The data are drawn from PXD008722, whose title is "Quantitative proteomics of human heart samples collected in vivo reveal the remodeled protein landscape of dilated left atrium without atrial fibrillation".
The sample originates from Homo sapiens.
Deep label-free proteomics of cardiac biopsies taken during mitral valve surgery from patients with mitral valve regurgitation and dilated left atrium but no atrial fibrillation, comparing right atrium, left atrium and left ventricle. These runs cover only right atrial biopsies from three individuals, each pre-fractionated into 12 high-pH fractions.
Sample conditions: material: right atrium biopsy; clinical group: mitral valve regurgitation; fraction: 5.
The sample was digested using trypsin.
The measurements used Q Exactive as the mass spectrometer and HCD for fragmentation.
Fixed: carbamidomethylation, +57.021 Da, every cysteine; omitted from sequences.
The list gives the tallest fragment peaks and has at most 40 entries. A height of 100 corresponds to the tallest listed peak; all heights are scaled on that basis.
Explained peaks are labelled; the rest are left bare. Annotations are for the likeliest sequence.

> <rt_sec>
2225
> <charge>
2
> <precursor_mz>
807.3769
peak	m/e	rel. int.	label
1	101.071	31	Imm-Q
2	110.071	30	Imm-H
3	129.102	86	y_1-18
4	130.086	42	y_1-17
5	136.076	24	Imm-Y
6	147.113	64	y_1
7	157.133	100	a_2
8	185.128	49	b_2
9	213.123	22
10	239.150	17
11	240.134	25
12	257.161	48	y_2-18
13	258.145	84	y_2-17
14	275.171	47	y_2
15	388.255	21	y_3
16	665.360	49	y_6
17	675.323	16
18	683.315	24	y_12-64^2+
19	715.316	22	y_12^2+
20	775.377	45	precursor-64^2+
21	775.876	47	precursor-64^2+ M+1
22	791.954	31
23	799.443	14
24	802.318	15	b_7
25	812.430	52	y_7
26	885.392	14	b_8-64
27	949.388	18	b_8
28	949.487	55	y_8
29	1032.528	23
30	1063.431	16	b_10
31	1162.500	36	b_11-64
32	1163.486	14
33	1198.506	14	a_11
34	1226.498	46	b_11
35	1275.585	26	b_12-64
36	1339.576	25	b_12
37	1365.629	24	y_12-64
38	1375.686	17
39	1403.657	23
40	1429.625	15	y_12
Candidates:
1. ALSN[Deamidated]M[Oxidation]MHFGGYIQK | 60%
2. ALSN[Deamidated]MM[Oxidation]HFGGYIQK | 35%
The peaks do not settle the modification site.
Protein: Troponin T, cardiac muscle (TNNT2, P45379) | Protein positions: 187-200 | Protein's organism: Homo sapiens | Observed mass: 1612.739 Da